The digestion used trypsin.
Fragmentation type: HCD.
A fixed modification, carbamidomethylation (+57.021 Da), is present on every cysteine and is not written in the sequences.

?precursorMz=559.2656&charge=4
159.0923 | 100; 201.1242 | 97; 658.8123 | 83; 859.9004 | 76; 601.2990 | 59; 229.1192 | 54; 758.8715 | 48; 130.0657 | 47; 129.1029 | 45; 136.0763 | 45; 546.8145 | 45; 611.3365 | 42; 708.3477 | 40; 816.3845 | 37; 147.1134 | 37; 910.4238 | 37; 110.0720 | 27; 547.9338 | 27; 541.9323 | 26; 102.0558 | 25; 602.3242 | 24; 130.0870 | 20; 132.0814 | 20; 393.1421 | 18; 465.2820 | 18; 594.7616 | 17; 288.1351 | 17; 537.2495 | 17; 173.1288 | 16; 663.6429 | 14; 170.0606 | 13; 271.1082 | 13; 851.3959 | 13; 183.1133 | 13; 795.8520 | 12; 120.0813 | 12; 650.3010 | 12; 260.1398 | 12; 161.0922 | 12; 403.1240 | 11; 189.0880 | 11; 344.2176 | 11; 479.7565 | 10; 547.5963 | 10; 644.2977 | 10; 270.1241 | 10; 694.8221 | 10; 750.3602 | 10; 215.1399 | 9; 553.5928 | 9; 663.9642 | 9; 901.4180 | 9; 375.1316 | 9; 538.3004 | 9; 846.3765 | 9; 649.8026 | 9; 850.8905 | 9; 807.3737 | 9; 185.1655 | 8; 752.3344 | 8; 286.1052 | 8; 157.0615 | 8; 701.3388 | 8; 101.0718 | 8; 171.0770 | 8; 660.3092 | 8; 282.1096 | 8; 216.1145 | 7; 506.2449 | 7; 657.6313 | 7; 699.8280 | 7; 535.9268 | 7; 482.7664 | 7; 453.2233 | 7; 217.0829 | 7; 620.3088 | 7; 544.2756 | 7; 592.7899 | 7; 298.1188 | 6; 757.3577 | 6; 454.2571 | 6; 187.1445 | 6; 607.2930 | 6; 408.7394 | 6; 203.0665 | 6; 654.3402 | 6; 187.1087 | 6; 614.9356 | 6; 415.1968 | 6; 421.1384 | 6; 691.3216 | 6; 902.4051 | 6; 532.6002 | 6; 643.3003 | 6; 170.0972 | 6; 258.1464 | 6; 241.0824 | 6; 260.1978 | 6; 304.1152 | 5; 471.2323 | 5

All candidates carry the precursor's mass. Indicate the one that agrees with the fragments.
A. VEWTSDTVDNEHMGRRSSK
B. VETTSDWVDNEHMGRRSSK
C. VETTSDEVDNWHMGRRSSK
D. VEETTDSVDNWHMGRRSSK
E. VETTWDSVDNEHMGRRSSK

A, sequence VEWTSDTVDNEHMGRRSSK.

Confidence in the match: very high, 99%
Fragment matches:
- 147.1134: y1
- 161.0922: y3 2+
- 479.7565: y8 2+
- 544.2756: y9 2+
- 601.2990: y10 2+
- 658.8123: y11 2+
- 708.3477: y12 2+
- 758.8715: y13 2+
- 506.2449: y13 3+
- 816.3845: y14 2+
- 859.9004: y15 2+
- 910.4238: y16 2+
- 229.1192: b2
- 415.1968: b3
- 129.1029: y1-H2O
- 130.0870: y1-NH3
- 592.7899: y10-NH3 2+
- 649.8026: y11-H2O 2+
- 650.3010: y11-NH3 2+
- 699.8280: y12-NH3 2+
- 750.3602: y13-NH3 2+
- 807.3737: y14-H2O 2+
- 850.8905: y15-H2O 2+
- 901.4180: y16-H2O 2+
- 201.1242: a2
- 171.0770: TS-H2O internal
- 189.0880: TS internal
- 203.0665: SD internal
- 217.0829: DT internal
- 260.1398: WT-CO internal
- 270.1241: WT-H2O internal
- 286.1052: TSD-H2O internal
- 288.1351: WT internal
- 304.1152: TSD internal
- 102.0558: imm E
- 110.0720: imm H
- 159.0923: imm W
- 851.3959: y15-H2O 2+ 13C